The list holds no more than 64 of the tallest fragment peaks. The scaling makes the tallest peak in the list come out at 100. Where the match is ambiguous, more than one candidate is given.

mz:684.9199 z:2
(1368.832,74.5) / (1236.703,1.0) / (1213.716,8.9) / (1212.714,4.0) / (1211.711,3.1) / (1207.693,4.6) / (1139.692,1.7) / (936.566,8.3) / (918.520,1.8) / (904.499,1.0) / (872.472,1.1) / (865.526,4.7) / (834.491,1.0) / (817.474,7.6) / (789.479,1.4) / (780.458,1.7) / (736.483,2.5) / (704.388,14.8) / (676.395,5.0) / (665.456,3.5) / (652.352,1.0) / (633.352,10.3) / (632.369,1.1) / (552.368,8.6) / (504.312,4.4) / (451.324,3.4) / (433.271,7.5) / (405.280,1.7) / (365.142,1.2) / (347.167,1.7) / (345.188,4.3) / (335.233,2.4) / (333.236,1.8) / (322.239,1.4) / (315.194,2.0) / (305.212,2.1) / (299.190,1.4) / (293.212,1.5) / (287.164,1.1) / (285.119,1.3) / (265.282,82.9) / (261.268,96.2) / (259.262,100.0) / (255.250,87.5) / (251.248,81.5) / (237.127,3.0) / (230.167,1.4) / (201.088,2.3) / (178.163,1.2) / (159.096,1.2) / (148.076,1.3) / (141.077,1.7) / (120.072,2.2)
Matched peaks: 451.324 [y1]; 552.368 [y2]; 665.456 [y3]; 736.483 [y4]; 865.526 [y5]; 936.566 [y6]; 433.271 [b1]; 504.312 [b2]; 633.352 [b3]; 704.388 [b4]; 817.474 [b5]; 918.520 [b6]; 405.280 [a1]; 789.479 [a5]; 676.395 [precursor-NH3++]; 1368.832 [precursor]; 305.212 [intact tag]
Proposed peptide: [+304.2071]-QAEALTK[+304.2071]
Estimated confidence: 90%
Explained intensity: 24% | Bonds covered: 6 of 6 | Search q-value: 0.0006 | Precursor neutral mass: 1367.825 Da

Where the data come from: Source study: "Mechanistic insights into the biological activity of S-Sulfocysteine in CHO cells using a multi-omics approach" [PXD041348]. Sample organism: Cricetulus griseus. Sample conditions: run type: fraction series; strain: CHO-K1 GS; material: cells; extract: tryptic peptides, high pH reversed-phase fraction; fraction: fraction 2. The protease used was trypsin. Source instrument: timsTOF Pro.